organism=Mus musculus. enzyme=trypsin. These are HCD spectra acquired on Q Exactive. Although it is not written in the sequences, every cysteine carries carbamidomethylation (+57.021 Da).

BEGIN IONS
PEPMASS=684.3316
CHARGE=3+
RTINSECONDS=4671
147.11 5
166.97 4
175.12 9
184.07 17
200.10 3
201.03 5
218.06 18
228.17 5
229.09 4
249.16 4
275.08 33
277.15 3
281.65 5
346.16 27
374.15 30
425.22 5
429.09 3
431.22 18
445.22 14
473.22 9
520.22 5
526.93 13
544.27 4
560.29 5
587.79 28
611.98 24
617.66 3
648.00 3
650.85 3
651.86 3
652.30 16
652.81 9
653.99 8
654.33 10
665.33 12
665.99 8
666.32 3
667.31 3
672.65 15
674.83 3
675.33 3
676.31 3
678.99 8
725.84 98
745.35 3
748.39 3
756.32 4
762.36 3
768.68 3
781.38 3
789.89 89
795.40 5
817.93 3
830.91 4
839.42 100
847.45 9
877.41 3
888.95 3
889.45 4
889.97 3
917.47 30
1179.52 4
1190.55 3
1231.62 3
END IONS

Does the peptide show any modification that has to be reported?
No reportable modification.

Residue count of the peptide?
Its length is 18 residues.

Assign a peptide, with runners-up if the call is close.
GCGVVKFESPEVAERACR (almost certain)

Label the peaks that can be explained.
y1 = 175.12, b2 = 218.06, internal-VK = 228.17, b3 = 275.08, y4++ = 281.65, a4 = 346.16, b4 = 374.15, y7++ = 431.22, a5 = 445.22, b5 = 473.22, y9++ = 544.27, y10++ = 587.79, y16+++ = 611.98, y17+++ = 665.33, y12++ = 725.84, b14++ = 745.35, b7 = 748.39, y13-NH3++ = 781.38, y13++ = 789.89, y14-NH3++ = 830.91, y14++ = 839.42, y15++ = 888.95, y15++ 13C = 889.45, y16++ = 917.47, b11 = 1190.55